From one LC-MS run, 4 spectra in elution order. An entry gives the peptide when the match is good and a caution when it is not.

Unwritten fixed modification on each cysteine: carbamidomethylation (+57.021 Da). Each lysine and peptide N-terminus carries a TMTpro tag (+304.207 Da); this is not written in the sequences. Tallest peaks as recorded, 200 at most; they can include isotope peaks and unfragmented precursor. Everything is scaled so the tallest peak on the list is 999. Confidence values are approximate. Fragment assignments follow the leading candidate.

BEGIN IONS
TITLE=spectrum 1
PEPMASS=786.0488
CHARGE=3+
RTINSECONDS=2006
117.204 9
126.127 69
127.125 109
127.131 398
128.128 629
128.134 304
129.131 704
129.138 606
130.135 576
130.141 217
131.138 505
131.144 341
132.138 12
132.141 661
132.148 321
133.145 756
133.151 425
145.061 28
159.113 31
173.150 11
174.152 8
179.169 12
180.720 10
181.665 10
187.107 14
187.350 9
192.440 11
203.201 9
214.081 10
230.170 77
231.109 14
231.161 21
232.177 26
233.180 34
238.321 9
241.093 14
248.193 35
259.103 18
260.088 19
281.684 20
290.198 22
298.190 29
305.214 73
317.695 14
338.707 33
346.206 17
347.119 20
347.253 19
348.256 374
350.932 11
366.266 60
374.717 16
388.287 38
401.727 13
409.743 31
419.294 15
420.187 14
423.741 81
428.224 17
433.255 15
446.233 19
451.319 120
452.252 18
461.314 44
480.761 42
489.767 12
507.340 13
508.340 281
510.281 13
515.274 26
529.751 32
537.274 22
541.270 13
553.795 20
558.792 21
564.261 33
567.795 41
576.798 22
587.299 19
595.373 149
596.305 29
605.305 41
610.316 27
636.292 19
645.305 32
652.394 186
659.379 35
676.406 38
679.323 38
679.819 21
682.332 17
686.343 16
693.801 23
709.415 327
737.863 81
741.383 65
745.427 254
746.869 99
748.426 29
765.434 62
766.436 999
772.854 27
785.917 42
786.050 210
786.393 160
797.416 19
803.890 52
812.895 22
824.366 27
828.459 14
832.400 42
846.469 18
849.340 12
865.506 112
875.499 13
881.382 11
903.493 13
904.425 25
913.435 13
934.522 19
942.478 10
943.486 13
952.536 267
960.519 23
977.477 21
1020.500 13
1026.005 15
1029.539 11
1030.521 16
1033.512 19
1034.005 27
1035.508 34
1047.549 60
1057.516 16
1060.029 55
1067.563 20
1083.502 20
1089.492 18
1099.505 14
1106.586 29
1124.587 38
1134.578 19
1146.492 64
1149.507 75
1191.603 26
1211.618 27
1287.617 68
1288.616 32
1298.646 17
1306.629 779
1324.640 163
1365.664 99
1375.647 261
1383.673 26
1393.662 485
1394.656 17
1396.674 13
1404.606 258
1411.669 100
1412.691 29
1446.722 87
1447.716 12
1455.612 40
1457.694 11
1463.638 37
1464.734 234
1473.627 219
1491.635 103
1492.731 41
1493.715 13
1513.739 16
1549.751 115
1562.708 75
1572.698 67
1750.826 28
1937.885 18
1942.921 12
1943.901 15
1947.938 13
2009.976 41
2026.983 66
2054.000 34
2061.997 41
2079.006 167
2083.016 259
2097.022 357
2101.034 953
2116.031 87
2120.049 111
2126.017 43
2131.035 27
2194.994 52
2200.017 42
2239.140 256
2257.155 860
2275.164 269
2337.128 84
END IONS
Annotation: reporter 126.127, reporter 127.125, reporter 127.131, reporter 128.128, reporter 128.134, reporter 129.131, reporter 129.138, reporter 130.135, reporter 130.141, reporter 131.138, reporter 131.144, reporter 132.138, reporter 132.141, reporter 132.148, reporter 133.145, reporter 133.151, internal NGS-18 241.093, internal NGS 259.103, y3^2 298.190, intact tag 305.214, y4-18^2 346.206, y5-18^2 374.717, y6^2 433.255, y1 451.319, y3 595.373, y10^2 686.343, y4 709.415, y5-18 748.426, y5 766.436, y6 865.506, b13^2 881.382, b15-98^2 904.425
ID: NGRADS(+79.97)T(+79.97)DLPVGNGSK (0.30); else anything else (0.70)

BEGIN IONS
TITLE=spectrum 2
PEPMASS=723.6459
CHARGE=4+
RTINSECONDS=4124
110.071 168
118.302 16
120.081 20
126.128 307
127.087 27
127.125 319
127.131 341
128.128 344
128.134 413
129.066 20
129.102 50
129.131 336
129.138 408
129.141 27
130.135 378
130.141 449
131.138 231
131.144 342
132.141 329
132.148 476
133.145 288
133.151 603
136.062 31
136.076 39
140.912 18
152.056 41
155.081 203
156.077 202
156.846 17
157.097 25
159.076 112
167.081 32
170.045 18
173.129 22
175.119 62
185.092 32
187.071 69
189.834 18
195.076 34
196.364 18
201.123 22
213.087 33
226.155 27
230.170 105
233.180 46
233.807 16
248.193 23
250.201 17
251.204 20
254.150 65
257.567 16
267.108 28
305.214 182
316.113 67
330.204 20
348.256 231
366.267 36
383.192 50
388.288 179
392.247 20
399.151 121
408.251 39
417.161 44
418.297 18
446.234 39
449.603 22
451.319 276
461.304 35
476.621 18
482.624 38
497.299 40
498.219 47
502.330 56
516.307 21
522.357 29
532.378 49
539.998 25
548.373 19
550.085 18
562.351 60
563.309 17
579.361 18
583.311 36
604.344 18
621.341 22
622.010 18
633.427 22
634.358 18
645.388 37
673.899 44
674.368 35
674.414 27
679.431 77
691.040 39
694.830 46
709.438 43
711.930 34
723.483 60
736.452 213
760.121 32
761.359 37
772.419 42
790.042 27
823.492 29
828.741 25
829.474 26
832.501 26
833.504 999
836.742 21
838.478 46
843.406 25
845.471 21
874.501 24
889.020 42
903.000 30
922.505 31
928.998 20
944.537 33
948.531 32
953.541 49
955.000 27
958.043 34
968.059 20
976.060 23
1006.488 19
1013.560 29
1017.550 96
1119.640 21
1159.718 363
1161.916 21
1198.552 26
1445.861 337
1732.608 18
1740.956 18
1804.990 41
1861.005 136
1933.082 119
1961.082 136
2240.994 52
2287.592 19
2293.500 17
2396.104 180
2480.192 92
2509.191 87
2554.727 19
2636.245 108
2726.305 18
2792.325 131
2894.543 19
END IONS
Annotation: none
ID: none found

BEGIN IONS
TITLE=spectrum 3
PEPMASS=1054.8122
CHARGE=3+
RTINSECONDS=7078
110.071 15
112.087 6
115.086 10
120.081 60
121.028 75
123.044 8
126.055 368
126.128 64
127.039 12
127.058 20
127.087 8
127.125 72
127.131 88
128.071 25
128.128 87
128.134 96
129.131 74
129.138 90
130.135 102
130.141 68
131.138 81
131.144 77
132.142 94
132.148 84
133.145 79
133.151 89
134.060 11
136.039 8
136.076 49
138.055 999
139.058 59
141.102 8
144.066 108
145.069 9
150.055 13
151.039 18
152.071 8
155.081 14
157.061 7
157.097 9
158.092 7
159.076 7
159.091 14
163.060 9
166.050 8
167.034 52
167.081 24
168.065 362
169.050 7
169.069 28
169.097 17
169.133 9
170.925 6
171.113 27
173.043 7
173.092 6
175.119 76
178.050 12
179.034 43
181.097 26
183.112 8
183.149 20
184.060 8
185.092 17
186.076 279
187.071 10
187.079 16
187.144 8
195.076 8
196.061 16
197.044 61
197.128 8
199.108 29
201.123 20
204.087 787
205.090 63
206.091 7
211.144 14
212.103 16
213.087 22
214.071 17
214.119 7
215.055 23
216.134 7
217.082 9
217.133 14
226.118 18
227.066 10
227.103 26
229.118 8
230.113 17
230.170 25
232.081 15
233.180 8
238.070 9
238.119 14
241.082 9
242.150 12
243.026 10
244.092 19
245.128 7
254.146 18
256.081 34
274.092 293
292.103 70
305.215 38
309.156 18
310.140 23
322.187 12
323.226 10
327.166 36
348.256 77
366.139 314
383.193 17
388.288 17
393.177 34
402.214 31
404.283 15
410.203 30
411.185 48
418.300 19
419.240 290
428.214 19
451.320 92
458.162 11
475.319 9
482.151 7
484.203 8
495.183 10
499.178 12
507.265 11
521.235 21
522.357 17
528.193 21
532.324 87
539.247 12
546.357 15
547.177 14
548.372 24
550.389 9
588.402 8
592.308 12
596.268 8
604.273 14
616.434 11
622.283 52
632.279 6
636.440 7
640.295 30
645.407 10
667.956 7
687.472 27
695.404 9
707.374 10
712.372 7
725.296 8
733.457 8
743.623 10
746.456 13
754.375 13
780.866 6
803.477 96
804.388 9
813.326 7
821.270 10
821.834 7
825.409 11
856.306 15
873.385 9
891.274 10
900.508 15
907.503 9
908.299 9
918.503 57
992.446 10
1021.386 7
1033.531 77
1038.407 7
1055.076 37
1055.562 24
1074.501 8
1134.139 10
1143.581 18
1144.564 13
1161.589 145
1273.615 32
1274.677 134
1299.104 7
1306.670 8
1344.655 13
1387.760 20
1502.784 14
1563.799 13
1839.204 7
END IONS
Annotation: none
ID: unknown

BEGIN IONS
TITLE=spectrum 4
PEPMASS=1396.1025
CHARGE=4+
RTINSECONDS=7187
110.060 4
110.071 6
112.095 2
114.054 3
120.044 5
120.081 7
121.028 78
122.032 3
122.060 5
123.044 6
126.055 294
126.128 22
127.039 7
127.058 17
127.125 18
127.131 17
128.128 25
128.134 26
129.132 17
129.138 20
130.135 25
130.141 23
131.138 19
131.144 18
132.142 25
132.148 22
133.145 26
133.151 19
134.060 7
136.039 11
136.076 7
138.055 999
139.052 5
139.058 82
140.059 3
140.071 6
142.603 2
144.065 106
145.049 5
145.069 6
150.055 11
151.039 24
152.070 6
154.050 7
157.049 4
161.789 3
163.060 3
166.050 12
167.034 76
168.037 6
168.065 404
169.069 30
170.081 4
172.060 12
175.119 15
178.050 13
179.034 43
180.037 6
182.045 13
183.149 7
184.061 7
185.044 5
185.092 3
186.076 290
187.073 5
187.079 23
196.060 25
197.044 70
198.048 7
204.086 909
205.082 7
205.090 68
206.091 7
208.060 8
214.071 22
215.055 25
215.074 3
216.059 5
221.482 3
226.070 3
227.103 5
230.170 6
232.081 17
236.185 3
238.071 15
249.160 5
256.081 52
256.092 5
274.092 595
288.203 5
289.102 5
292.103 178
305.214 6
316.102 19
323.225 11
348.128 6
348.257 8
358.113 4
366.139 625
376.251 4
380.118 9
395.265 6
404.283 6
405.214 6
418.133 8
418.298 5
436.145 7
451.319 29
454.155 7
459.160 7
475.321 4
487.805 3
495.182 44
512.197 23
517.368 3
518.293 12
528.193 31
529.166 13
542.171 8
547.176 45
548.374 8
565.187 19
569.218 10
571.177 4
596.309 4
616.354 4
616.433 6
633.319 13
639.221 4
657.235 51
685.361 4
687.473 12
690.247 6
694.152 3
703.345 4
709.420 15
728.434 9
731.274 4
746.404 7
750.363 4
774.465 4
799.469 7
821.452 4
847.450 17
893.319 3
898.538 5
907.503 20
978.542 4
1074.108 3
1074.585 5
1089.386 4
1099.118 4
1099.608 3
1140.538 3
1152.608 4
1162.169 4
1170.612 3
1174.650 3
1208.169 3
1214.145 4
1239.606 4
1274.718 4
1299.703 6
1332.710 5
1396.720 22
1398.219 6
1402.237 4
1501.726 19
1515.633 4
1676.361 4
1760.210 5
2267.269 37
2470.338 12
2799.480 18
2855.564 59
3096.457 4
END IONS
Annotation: none
ID: unknown

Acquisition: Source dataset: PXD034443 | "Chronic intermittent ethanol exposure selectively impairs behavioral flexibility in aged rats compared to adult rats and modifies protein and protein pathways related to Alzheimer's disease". Organism: Rattus norvegicus. Recorded for this sample: material: hippocampus; time: aged (70 weeks old at start); extract: phosphopeptide enrichment; tmt mix: ethanol gavage and water gavage rats; fraction: 5. Enzyme used for proteolysis: trypsin. Acquired on Q Exactive HF.